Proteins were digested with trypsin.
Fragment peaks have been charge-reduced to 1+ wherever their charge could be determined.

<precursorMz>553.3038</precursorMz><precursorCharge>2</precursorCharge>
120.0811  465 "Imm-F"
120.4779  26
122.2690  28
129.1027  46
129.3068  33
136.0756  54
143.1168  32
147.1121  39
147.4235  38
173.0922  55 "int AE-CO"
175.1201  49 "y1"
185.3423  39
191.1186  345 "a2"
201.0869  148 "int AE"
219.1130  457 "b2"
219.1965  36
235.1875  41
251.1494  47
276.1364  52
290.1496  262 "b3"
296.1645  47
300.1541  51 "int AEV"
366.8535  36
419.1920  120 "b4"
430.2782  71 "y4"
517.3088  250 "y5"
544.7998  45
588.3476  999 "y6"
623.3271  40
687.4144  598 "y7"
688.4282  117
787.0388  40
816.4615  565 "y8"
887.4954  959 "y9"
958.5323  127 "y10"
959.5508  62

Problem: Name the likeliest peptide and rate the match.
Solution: FAAEVASAALR
Reliability: 99%

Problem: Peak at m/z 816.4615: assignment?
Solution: You are looking at y8 at m/z 816.4615, which corresponds to the last 8 residues (EVASAALR), charge 1+.

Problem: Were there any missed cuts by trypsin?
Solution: No, none.

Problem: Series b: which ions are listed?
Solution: b2, b3 and b4.

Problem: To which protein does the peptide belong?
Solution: Proteasome activator complex subunit 4B-like (LOC113498779, A0A7E5W289, Trichoplusia ni), residues 1420 to 1430.